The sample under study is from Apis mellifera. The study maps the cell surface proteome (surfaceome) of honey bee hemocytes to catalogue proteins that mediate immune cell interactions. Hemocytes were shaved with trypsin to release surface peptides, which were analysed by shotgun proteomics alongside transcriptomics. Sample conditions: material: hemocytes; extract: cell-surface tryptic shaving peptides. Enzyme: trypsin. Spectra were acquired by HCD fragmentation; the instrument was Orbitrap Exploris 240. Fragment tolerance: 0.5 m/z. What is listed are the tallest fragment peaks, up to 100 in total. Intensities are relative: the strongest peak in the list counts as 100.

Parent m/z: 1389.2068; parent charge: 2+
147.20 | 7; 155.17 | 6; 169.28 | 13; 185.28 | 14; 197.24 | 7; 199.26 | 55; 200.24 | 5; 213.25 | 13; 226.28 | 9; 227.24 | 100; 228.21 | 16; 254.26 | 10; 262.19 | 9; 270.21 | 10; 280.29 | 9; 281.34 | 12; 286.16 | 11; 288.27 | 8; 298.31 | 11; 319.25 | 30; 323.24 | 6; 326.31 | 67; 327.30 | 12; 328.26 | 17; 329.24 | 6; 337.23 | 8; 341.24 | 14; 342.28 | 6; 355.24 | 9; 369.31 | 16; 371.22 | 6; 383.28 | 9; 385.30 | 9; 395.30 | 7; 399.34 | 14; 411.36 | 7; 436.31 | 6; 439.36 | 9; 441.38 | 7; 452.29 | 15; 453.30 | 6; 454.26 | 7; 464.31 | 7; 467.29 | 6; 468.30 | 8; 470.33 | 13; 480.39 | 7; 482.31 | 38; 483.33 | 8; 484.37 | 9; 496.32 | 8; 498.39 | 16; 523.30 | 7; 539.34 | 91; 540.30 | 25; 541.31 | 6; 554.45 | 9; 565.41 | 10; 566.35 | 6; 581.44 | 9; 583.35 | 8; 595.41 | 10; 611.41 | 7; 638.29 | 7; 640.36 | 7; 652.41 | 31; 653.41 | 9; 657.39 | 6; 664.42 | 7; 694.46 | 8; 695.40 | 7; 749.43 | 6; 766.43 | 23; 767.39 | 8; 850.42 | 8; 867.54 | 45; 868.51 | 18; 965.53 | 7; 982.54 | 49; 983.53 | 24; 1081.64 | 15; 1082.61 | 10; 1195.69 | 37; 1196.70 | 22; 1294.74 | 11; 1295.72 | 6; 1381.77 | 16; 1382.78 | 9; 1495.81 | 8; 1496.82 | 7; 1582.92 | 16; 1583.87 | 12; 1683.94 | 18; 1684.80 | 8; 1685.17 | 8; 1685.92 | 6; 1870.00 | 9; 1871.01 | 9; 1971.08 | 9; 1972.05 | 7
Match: LIVIDGPVTWTSNSVNVDTNIGYGDK [very strong, 99%]
Modified residues: none | Calculated mass: 2776.3919 Da | Error: +2.6 ppm | Intensity explained: 65% | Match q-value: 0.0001 | From protein: Apolipophorins (LOC408961, A0A7M7SQ18) | Species: Apis mellifera | Measured neutral mass: 2776.399 Da | Order taken from the database: P7-V8, T11-S12
Fragment matches: b2 at 227.24 | y5 at 539.34 | b3 at 326.31 | a2 at 199.26 | y9 at 982.54 | y8 at 867.54 | y4 at 482.31 | y11 at 1195.69 | y6 at 652.41 | y3 at 319.25 | y5 isotope at 540.30 | y9 isotope at 983.53 | y7 at 766.43 | y11 isotope at 1196.70 | y8 isotope at 868.51 | y16 at 1683.94 | b15 at 1582.92 | y13 at 1381.77 | y10 at 1081.64 | b15 isotope at 1583.87 | a3 at 298.31 | y12 at 1294.74 | y10 isotope at 1082.61 | y6 isotope at 653.41 | y17 at 1870.00 | y2 at 262.19 | b4 at 439.36 | y18 at 1971.08 | b5 at 554.45 | y17 isotope at 1871.01 | y13 isotope at 1382.78 | y7 isotope at 767.39 | y16 isotope at 1684.80 | y4 isotope at 483.33 | y14 at 1495.81 | y8-NH3 at 850.42 | b6 at 611.41 | y14 isotope at 1496.82 | y4-H2O at 464.31 | y18 isotope at 1972.05 | y9-NH3 at 965.53 | y1 at 147.20 | a4 at 411.36 | y12 isotope at 1295.72 | y7-NH3 at 749.43